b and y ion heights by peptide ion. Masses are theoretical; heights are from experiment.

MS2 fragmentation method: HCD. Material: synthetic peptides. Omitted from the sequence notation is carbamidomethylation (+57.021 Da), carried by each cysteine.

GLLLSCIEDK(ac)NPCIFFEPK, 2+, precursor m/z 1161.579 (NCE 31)
(147.113 800) y1+
(171.113 2500) b2+
(244.166 9600) y2+
(284.197 9702) b3+
(373.208 1200) y3+
(397.281 1500) b4+
(484.313 1000) b5+
(520.277 2500) y4+
(644.344 1300) b6+
(667.345 7100) y5+
(780.429 1300) y6+
(886.470 300) b8+
(940.460 700) y7+
(1001.497 400) b9+
(1037.512 10000) y8+
(1151.555 3799) y9+
(1171.603 300) b10+
(1285.646 400) b11+
(1321.661 1700) y10+
(1436.688 2000) y11+
(1565.730 2600) y12+
(1678.815 1000) y13+
(1838.845 400) y14+
(1925.877 900) y15+

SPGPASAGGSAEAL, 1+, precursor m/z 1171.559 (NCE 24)
(410.203 700) b5+
(497.235 600) b6+
(568.273 2400) b7+
(604.294 400) y7+
(625.294 1000) b8+
(675.331 800) y8+
(682.315 1000) b9+
(762.363 1300) y9+
(769.348 1500) b10+
(833.400 100) y10+
(840.385 2400) b11+
(930.453 1899) y11+
(969.427 5698) b12+
(987.474 10000) y12+
(1040.464 5698) b13+
(1084.527 1100) y13+

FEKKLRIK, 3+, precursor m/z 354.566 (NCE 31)
(147.113 2527) y1+
(260.197 632) y2+
(265.195 316) y4++
(277.118 1158) b2+
(329.242 1790) y5++
(393.290 5684) y6++
(401.750 1263) b6++
(416.298 2316) y3+
(457.811 3999) y7++
(529.382 8213) y4+
(657.477 10000) y5+
(785.572 211) y6+

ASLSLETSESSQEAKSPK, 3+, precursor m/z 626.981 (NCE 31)
(147.113 300) y1+
(159.076 1500) b2+
(244.166 1600) y2+
(272.160 200) b3+
(331.198 1899) y3+
(359.193 700) b4+
(394.219 200) y7++
(459.293 400) y4+
(481.251 500) y9++
(530.330 700) y5+
(545.772 300) y10++
(589.288 1300) y11++
(639.812 3899) y12++
(659.372 600) y6+
(704.334 5000) y13++
(760.876 4099) y14++
(787.431 600) y7+
(789.399 100) b8+
(804.392 10000) y15++
(860.934 2600) y16++
(874.463 800) y8+
(904.450 1000) y17++
(961.495 1500) y9+
(1090.537 800) y10+
(1177.570 1100) y11+
(1278.617 900) y12+
(1407.660 300) y13+

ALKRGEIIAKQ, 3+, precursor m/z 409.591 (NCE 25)
(147.076 6001) y1+
(185.128 1500) b2+
(275.171 900) y2+
(313.223 400) b3+
(328.198 600) b6++
(346.208 1600) y3+
(384.740 1500) b7++
(441.282 1000) b8++
(457.775 1000) y8++
(459.293 1600) y4+
(476.801 1600) b9++
(521.822 10000) y9++
(540.848 3301) b10++
(572.377 700) y5+
(578.364 2000) y10++
(655.389 1400) b6+
(768.473 2900) b7+
(881.557 2000) b8+
(952.594 3101) b9+

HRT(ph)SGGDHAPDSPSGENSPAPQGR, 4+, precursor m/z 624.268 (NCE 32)
(175.119 200) y1+
(229.130 1300) y4++
(232.140 300) y2+
(264.648 100) y5++
(294.167 200) b2+
(313.174 1899) y6++
(356.690 400) y7++
(360.199 300) y3+
(396.145 200) b7++
(433.502 200) b12+++
(457.252 5200) y4+
(464.675 1300) b8++
(500.193 1500) b9++
(528.289 1400) y5+
(556.885 200) b16+++
(606.233 1100) b11++
(623.910 1400) b18+++
(625.342 10000) y6+
(649.749 1300) b12++
(698.276 200) b13++
(712.374 1400) y7+
(741.792 800) b14++
(770.302 1000) b15++
(786.335 1000) y23+++
(791.283 600) b7+
(826.417 900) y8+
(834.824 3501) b16++
(891.845 1300) b17++
(928.342 300) b8+
(935.361 400) b18++
(999.379 1000) b9+
(1012.481 200) y10+
(1211.459 200) b11+

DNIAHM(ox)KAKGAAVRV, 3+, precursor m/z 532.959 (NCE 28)
(118.086 120) y1+
(230.077 6025) b2+
(343.161 2169) b3+
(350.727 964) y7++
(373.256 241) y3+
(386.245 844) y8++
(413.697 120) b7++
(414.198 723) b4+
(444.293 482) y4+
(449.216 602) b8++
(450.293 482) y9++
(513.263 3252) b9++
(515.330 602) y5+
(523.811 1927) y10++
(541.774 482) b10++
(551.257 482) b5+
(572.352 4338) y6+
(577.293 361) b11++
(592.340 5181) y11++
(612.811 120) b12++
(627.859 10000) y12++
(684.401 2048) y13++
(700.446 602) y7+
(771.484 241) y8+
(826.388 241) b7+
(897.425 241) b8+